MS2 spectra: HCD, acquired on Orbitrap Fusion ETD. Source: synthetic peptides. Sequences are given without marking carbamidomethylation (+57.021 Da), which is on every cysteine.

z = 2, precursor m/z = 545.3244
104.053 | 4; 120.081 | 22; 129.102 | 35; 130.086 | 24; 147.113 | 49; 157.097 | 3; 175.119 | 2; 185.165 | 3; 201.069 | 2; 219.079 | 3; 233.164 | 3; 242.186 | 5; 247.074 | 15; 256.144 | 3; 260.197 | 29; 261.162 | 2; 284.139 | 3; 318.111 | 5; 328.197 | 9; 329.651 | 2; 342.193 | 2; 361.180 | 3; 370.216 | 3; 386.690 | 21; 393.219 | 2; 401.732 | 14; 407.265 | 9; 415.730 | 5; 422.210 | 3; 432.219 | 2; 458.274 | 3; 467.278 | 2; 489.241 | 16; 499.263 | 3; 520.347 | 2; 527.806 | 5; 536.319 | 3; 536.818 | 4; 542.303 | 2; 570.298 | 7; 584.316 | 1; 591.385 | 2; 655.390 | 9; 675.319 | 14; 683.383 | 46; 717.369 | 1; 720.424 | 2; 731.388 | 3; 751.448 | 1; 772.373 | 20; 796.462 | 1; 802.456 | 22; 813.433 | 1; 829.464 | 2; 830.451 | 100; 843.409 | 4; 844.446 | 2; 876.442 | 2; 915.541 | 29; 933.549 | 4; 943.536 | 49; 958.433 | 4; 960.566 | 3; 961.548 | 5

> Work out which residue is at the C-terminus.
Lysine (K).

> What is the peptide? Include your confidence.
GVGREALFLK
Confidence in the match: 0.99
Not ruled out: none

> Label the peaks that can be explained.
immonium F 120.081
a2 129.102
y1-NH3 130.086
y1 147.113
b2 157.097
internal LF-CO 233.164
y2-H2O 242.186
y2 260.197
internal LF 261.162
b7++ 342.193
b4 370.216
y3 407.265
b8++ 415.730
y8-H2O++ 458.274
y8++ 467.278
b5 499.263
y4 520.347
p-H2O++ 536.319
a6 542.303
b6 570.298
y5 591.385
a7 655.390
b7 683.383
y6 720.424
a8 802.456
b8 830.451
y8-H2O 915.541
y8 933.549
b9 943.536
Probably co-isolated: MDAPWGAGER/2 at m/z 545.24, with y1 175.119, b2 247.074, b3 318.111, y3 361.180, y4 432.219, y5 489.241, y6 675.319, y7 772.373, y8 843.409, y9 958.433